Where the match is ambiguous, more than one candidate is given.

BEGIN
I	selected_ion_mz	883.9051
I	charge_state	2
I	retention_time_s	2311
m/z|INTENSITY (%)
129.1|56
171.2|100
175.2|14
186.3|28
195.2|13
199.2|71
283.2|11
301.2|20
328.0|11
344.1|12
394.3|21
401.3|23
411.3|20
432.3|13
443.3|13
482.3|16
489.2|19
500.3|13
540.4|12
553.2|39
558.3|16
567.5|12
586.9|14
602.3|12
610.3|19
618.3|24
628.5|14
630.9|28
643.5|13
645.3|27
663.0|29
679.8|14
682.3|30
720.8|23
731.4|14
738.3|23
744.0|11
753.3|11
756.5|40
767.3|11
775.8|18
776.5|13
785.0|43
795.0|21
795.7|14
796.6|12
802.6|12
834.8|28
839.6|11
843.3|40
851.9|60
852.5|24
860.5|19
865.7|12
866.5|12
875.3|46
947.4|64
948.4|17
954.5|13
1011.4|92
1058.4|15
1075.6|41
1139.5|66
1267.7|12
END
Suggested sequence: VVEDGKQSELEAM(+15.99)C(+57.02)R, probability 99%
PTMs: oxidation on M13 and carbamidomethylation on C14
Calculated mass: 1765.7975 Da
Mass error: -1.0 ppm
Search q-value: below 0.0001
Peaks accounted for: y1+ = 175.2; y4+ = 553.2; y5+ = 682.3; y8+ = 1011.4; y9+ = 1139.5; y11++ = 663.0; y13++ = 785.0; b2+ = 199.2; b4+ = 443.3; b5+ = 500.3; b6+ = 628.5; b7+ = 756.5; b12++ = 643.5; b6-H2O+ = 610.3; b7-H2O+ = 738.3; b9-H2O+ = 954.5; a2+ = 171.2; b5-H2O+ or y3+ = 482.3; y10+ or b12-H2O+ = 1267.7; precursor-H2O++ = 875.3

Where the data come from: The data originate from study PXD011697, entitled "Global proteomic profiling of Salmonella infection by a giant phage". The material is from Salmonella phage SPN3US. Sample conditions: material: cells; medium: M9CA medium with glucose. Enzyme: trypsin. Run on Orbitrap Fusion Lumos. Fragment tolerance: 0.5 m/z.